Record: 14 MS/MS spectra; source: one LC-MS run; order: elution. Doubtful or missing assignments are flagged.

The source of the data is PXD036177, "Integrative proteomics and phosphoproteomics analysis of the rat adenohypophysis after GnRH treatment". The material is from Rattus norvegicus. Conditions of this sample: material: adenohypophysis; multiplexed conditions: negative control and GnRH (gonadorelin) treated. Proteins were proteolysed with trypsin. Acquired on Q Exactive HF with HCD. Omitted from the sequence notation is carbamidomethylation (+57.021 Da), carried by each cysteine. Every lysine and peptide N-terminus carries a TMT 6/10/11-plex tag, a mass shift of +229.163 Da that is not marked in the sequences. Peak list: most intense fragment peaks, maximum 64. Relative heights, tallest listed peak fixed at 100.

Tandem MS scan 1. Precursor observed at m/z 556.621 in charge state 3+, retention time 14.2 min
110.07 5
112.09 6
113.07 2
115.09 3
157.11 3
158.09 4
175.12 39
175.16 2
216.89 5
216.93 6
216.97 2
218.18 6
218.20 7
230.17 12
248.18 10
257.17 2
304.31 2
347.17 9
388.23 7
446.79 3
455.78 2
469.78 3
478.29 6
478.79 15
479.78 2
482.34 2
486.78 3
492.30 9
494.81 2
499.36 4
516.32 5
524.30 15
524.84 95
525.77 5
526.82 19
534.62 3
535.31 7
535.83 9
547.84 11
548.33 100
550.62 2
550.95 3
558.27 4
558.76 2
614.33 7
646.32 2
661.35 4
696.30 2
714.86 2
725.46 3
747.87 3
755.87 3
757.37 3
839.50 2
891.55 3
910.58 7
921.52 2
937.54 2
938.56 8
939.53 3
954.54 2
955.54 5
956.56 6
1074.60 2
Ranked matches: {"FSAPPSRPHDGDR": "90%"}
Protein's organism: Rattus norvegicus
Identified fragments: 110.07 (imm. H), 112.09 (imm. R-NH3), 157.11 (y1-H2O), 158.09 (y1-NH3), 175.12 (y1), 230.17 (cleaved tag), 347.17 (y3), 486.78 (b7(2+)), 535.31 (b3), 550.62 (prec-H2O(3+)), 550.95 (prec-NH3(3+)), 558.27 (y10-H2O(2+)), 558.76 (y10-NH3(2+)), 646.32 (y12(2+)), 661.35 (b10(2+)), 696.30 (y6), 954.54 (b7-H2O)

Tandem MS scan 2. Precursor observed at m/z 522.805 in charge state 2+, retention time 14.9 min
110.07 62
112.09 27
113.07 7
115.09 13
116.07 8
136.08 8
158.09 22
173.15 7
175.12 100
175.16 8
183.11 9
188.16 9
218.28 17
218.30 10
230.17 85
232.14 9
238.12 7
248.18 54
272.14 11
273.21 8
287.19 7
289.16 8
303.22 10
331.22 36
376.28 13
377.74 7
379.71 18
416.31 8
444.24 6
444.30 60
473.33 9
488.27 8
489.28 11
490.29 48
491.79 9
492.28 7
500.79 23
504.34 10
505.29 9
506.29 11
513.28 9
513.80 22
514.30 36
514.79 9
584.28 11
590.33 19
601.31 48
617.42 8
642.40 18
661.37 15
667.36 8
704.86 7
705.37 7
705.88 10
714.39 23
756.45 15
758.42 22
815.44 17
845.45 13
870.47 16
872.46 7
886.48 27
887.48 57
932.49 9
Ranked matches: {"TLPTNNR": "90%"}
Protein's organism: Rattus norvegicus
Identified fragments: 112.09 (imm. R-NH3), 158.09 (y1-NH3), 175.12 (y1), 230.17 (cleaved tag), 272.14 (y2-NH3), 289.16 (y2), 303.22 (a1), 331.22 (b1), 416.31 (a2), 444.30 (b2), 513.80 (prec-H2O(2+)), 514.30 (prec-NH3(2+)), 584.28 (y5-NH3), 601.31 (y5), 642.40 (b4), 714.39 (y6), 756.45 (b5)

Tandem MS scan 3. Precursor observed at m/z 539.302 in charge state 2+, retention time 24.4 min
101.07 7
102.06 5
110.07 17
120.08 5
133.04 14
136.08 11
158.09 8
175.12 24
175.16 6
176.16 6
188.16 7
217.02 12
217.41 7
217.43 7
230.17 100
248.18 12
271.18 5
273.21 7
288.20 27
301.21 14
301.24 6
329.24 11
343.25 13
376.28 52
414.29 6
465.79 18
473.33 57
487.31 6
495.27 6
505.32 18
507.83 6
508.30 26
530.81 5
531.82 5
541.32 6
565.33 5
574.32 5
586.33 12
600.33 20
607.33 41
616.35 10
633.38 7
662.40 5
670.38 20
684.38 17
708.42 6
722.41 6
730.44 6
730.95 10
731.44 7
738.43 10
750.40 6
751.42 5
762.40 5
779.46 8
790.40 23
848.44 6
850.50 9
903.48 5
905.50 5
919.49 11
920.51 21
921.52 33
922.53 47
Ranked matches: {"ALCSELR": "90%"}
Protein's organism: Rattus norvegicus
Identified fragments: 102.06 (imm. E), 133.04 (imm. C(cam)), 158.09 (y1-NH3), 175.12 (y1), 230.17 (cleaved tag), 271.18 (y2-NH3), 273.21 (a1), 288.20 (y2), 301.21 (b1), 414.29 (b2), 574.32 (b3), 762.40 (a5), 790.40 (b5), 903.48 (b6)

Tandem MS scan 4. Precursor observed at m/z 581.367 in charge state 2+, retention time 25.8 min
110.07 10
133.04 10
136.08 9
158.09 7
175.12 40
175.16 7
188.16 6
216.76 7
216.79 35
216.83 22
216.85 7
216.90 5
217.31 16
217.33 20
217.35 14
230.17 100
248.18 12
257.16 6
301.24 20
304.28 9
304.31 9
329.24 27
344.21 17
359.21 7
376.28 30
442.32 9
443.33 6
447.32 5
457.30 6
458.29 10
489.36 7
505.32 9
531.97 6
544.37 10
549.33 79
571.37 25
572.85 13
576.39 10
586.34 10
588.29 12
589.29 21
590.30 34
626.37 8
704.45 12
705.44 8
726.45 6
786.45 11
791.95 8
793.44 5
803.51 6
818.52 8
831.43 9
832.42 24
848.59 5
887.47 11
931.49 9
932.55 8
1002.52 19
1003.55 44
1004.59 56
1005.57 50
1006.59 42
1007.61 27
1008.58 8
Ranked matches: {"EVAGSIK": "85%"}
Protein's organism: Rattus norvegicus
Identified fragments: 230.17 (cleaved tag), 344.21 (y5-NH3(2+)), 359.21 (b1), 376.28 (y1), 458.29 (b2), 489.36 (y2), 572.85 (prec-NH3(2+)), 576.39 (y3), 586.34 (b4), 704.45 (y5), 786.45 (b6), 803.51 (y6)

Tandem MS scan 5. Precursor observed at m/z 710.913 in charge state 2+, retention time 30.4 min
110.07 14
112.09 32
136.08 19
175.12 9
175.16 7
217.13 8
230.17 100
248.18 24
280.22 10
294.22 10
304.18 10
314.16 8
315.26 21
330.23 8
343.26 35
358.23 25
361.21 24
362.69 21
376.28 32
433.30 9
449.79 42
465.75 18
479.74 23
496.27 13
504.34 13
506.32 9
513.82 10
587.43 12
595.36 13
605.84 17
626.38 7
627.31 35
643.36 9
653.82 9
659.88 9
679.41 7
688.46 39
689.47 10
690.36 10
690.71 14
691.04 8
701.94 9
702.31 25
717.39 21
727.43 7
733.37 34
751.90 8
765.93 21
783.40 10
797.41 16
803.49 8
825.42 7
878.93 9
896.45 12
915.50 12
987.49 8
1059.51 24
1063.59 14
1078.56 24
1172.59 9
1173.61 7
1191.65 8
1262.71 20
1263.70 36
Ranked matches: {"IYSTTSYK": "80%", "LYSTYSTK": "20%"}
More than one peptide fits the precursor and some of the fragments.
Identified fragments for the leading candidate: 136.08 (imm. Y), 230.17 (cleaved tag), 315.26 (a1), 343.26 (b1), 376.28 (y1), 506.32 (b2), 626.38 (y3), 727.43 (y4), 915.50 (y6), 1078.56 (y7)
Probably mixed in: HEMPPHIYAISESAYR, charge 3, m/z 710.69; its peaks: 175.12 (y1), 627.31 (b3), 825.42 (y7), 896.45 (y8), 1059.51 (y9), 1172.59 (y10)

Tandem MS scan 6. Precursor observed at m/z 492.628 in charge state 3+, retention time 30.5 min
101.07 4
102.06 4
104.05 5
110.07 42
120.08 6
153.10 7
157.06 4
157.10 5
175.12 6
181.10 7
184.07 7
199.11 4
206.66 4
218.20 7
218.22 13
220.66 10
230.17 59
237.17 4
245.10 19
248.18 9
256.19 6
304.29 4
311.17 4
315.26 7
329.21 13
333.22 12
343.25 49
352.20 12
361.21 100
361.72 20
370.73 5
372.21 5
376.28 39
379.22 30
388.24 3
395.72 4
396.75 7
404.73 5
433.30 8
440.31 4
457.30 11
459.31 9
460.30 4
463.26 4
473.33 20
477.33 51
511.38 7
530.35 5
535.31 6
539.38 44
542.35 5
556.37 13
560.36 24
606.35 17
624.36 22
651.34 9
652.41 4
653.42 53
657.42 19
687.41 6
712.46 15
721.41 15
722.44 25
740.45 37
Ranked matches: {"NIVMTQSPK": "85%"}
Protein's organism: Rattus norvegicus
Identified fragments: 101.07 (imm. Q), 104.05 (imm. M), 230.17 (cleaved tag), 237.17 (y2(2+)), 376.28 (y1), 457.30 (b2), 473.33 (y2), 542.35 (y3-H2O), 556.37 (b3), 560.36 (y3), 687.41 (b4)

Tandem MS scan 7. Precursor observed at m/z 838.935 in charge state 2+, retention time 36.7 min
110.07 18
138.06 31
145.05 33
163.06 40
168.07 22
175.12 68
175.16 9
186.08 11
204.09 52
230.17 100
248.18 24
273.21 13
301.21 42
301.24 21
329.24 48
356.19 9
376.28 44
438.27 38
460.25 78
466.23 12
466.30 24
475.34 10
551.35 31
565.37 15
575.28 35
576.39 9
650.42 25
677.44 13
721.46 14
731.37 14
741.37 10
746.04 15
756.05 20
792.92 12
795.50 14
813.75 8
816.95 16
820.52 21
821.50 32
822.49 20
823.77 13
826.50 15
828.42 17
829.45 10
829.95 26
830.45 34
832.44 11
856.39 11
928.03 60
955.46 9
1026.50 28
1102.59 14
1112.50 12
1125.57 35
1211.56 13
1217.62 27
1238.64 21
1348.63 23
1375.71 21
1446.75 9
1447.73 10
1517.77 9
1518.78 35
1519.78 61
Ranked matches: {"VHVQFFDDSPTR": "99%"}
Protein's organism: Rattus norvegicus
Identified fragments: 110.07 (imm. H), 175.12 (y1), 230.17 (cleaved tag), 301.24 (a1), 329.24 (b1), 356.19 (y3-NH3), 460.25 (y4), 565.37 (b3), 575.28 (y5), 822.49 (b5-H2O), 1102.59 (b7), 1112.50 (y9), 1211.56 (y10), 1217.62 (b8), 1348.63 (y11)

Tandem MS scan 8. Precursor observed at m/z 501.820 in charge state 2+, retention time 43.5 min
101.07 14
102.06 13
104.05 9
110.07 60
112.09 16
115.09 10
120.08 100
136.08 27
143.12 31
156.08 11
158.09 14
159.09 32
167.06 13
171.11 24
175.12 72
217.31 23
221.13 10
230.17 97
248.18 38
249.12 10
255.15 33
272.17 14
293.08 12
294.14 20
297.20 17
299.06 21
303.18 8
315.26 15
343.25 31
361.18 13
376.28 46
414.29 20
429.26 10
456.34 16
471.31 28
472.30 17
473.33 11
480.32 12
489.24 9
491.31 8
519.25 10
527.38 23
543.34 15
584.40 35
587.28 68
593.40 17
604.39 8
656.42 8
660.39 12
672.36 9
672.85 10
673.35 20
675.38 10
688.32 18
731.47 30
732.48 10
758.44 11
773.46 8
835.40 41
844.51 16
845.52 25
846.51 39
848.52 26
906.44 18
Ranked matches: {"ALGLFPR": "80%", "LAGLFPR": "10%"}
The order of two neighbouring residues is in doubt.
Identified fragments for the leading candidate: 112.09 (imm. R-NH3), 120.08 (imm. F), 158.09 (y1-NH3), 175.12 (y1), 230.17 (cleaved tag), 255.15 (y2-NH3), 272.17 (y2), 414.29 (b2), 471.31 (b3), 584.40 (b4), 731.47 (b5)

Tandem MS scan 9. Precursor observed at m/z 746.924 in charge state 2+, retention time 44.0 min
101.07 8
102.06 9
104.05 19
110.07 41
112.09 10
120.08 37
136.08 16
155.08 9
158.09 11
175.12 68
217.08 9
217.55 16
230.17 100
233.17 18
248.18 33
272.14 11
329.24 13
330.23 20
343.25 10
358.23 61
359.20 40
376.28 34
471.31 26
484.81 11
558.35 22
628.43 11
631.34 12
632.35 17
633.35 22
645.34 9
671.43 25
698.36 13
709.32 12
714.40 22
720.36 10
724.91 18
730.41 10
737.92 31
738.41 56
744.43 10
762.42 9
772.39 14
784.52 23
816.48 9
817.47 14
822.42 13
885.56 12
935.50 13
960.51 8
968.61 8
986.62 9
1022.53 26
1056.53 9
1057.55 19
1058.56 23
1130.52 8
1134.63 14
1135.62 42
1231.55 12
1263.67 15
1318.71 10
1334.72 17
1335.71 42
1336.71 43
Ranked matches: {"QLSLLTTMSNR": "99%"}
Protein's organism: Rattus norvegicus
Identified fragments: 101.07 (imm. Q), 104.05 (imm. M), 112.09 (imm. R-NH3), 158.09 (y1-NH3), 175.12 (y1), 230.17 (cleaved tag), 272.14 (y2-NH3), 330.23 (a1), 358.23 (b1), 471.31 (b2), 558.35 (b3), 671.43 (b4), 737.92 (prec-H2O(2+)), 738.41 (prec-NH3(2+)), 784.52 (b5), 822.42 (y7), 885.56 (b6), 935.50 (y8), 986.62 (b7), 1022.53 (y9), 1135.62 (y10), 1318.71 (b10)

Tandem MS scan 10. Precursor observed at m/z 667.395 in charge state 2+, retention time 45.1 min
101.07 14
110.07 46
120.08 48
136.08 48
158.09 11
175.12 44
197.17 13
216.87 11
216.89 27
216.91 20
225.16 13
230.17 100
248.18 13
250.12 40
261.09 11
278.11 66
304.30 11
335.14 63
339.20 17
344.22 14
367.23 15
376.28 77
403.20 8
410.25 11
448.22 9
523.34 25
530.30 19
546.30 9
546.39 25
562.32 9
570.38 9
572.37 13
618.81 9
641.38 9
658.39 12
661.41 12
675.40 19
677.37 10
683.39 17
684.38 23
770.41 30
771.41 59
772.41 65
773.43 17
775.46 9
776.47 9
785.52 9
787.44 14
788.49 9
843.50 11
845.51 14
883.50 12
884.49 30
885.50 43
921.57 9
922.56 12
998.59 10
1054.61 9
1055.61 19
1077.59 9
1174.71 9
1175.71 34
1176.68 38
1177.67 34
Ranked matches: {"NFALLGVGTGR": "90%"}
Protein's organism: Rattus norvegicus
Identified fragments: 120.08 (imm. F), 158.09 (y1-NH3), 175.12 (y1), 230.17 (cleaved tag), 344.22 (b1), 546.30 (y6), 562.32 (b3), 641.38 (y7-H2O), 658.39 (prec-H2O(2+)), 675.40 (b4), 788.49 (b5), 843.50 (y9), 845.51 (b6)

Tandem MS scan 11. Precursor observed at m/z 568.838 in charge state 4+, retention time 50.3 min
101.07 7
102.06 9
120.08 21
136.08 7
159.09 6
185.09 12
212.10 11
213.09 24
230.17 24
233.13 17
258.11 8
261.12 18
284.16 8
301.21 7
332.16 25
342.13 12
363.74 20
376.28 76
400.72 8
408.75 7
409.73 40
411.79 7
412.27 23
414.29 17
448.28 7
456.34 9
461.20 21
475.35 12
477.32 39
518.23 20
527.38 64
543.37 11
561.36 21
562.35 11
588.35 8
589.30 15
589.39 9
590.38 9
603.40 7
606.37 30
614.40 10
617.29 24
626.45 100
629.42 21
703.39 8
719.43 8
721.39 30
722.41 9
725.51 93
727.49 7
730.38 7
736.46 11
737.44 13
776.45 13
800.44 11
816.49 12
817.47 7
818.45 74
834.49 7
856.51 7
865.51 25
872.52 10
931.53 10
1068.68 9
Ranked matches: {"ALIVVPYAEGVIPDETK": "99%"}
Protein's organism: Rattus norvegicus
Identified fragments: 102.06 (imm. E), 136.08 (imm. Y), 185.09 (internal-PD-CO), 213.09 (internal-PD), 230.17 (cleaved tag), 233.13 (internal-PY-CO), 258.11 (internal-AEG), 261.12 (internal-PY), 301.21 (b1), 332.16 (internal-PYA), 342.13 (internal-PDE), 376.28 (y1), 400.72 (y5-H2O(2+)), 409.73 (y5(2+)), 414.29 (b2), 461.20 (internal-PYAE), 477.32 (y2), 518.23 (internal-PYAEG), 527.38 (b3), 588.35 (y3-H2O), 606.37 (y3), 617.29 (internal-PYAEGV), 626.45 (b4), 703.39 (y4-H2O), 721.39 (y4), 725.51 (b5), 800.44 (y5-H2O), 818.45 (y5), 931.53 (y6)

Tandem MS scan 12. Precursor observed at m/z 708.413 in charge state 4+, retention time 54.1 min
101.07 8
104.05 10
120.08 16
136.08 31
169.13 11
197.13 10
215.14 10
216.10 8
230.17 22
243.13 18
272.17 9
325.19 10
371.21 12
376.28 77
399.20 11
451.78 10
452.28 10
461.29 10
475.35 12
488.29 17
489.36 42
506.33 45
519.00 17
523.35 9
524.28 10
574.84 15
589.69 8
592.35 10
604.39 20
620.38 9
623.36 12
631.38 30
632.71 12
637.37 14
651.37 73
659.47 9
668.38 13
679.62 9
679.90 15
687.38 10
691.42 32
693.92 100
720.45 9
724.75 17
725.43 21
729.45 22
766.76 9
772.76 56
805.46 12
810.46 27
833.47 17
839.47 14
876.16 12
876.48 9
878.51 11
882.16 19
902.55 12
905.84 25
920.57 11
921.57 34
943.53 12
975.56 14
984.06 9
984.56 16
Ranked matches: {"KVDFAELPVPPGFPPIPGLEPR": "90%"}
Protein's organism: Rattus norvegicus
Identified fragments: 120.08 (imm. F), 230.17 (cleaved tag), 272.17 (y2), 488.29 (y9(2+)), 574.84 (b6(2+)), 631.38 (b7(2+)), 668.38 (y6), 687.38 (y13(2+)), 720.45 (b9-H2O(2+)), 729.45 (b9(2+)), 833.47 (y16-NH3(2+)), 878.51 (y8), 975.56 (y9)

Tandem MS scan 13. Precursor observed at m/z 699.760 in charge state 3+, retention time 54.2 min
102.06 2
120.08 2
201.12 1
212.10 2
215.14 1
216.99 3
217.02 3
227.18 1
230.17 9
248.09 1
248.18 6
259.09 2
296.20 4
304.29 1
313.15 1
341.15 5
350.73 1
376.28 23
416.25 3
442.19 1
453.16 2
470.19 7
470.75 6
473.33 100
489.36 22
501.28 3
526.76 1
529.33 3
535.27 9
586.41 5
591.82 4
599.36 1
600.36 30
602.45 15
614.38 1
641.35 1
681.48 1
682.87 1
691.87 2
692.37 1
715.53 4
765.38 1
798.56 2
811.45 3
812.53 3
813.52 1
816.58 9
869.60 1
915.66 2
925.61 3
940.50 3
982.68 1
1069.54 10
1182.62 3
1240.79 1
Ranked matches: {"AAEVPNEELVTLLLK": "99%"}
Protein's organism: Rattus norvegicus
Identified fragments: 102.06 (imm. E), 230.17 (cleaved tag), 341.15 (internal-PNE), 376.28 (y1), 470.19 (internal-PNEE), 489.36 (y2), 501.28 (b3), 600.36 (b4), 602.45 (y3), 715.53 (y4), 798.56 (y5-H2O), 811.45 (b6), 816.58 (y5), 915.66 (y6), 940.50 (b7), 1069.54 (b8), 1182.62 (b9)
Probably mixed in: WLAVLLPK, charge 2, m/z 699.47; its peaks: 473.33 (y2), 529.33 (b2), 586.41 (y3), 812.53 (b5), 869.60 (y6), 925.61 (b6), 982.68 (y7)

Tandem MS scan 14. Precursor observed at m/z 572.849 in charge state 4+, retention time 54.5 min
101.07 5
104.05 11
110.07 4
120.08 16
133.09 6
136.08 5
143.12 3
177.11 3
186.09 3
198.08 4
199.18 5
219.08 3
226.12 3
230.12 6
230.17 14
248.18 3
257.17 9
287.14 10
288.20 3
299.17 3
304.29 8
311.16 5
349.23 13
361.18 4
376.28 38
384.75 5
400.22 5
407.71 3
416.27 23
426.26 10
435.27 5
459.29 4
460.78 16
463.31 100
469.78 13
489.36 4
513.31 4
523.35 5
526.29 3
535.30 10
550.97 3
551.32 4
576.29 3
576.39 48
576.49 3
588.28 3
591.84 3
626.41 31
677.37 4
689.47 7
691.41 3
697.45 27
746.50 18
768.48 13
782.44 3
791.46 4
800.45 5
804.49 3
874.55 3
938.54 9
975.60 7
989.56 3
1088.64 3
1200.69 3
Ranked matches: {"SVPLAATSMLITQGLISK": "99%"}
Protein's organism: Rattus norvegicus
Identified fragments: 101.07 (imm. Q), 104.05 (imm. M), 186.09 (internal-QG), 219.08 (internal-SM), 230.12 (internal-TQ), 230.17 (cleaved tag), 287.14 (internal-TQG), 299.17 (internal-QGL), 376.28 (y1), 400.22 (internal-ITQG), 416.27 (b2), 463.31 (y2), 576.39 (y3), 626.41 (b4), 689.47 (y4), 697.45 (b5), 746.50 (y5), 768.48 (b6), 874.55 (y6), 938.54 (b8-H2O), 975.60 (y7), 1200.69 (b10)